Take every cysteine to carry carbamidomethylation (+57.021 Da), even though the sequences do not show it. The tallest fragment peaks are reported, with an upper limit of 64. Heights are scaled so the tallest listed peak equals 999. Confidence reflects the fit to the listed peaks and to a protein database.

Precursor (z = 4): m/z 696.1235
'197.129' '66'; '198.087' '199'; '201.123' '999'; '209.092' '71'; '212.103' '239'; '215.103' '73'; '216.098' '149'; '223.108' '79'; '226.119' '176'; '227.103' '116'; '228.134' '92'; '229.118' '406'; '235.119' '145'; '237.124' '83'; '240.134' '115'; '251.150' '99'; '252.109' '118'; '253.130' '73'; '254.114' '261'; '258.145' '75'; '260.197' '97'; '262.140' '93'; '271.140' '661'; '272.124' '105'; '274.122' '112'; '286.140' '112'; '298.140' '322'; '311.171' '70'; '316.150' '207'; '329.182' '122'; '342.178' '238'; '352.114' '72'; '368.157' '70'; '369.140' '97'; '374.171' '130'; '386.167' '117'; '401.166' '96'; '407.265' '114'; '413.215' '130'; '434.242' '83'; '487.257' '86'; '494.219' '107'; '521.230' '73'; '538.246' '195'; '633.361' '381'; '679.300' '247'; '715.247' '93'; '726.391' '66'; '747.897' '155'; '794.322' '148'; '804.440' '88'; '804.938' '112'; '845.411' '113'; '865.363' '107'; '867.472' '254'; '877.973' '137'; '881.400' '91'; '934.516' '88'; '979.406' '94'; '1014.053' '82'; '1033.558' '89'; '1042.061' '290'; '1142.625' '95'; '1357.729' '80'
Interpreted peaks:
y2+	260.197
y3+	407.265
y5+	633.361
y7+	867.472
y7++	434.242
y11+	1357.729
y12++	747.897
y13++	804.440
y14++	877.973
y15++	934.516
y18++	1042.061
b3+	271.140
b4+	386.167
b3-H2O+	253.130
b3-NH3+	254.114
b4-H2O+	368.157
b4-NH3+	369.140
int(GSA-H2O)	198.087
int(GSA)	216.098
int(SIG-H2O)	240.134
int(SIG)	258.145
int(GVD)	272.124
int(DLS-H2O)	298.140
int(DLS)	316.150
int(IGSA)	329.182
int(PEF)	374.171
int(PEFL)	487.257
y13++ isotope	804.938
Peptide: NGVDLSIGSALFLHNTFKPHPEFLK - 99%
Mods: none | Formula: C130H197N33O35 | Explained intensity: 47% | Backbone bonds with an ion: 12 of 24 | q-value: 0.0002 | Order not shown by the fragments: N1-V3, L5-I7, G8-A10, N15-K18, P19-H20, P21-E22, L24-K25

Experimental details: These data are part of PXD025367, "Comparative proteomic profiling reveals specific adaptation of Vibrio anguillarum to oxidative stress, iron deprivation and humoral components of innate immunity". Conditions of this sample: organism: Vibrio anguillarum. Protein cleavage by trypsin. Spectra were acquired by HCD fragmentation; the instrument was Q Exactive.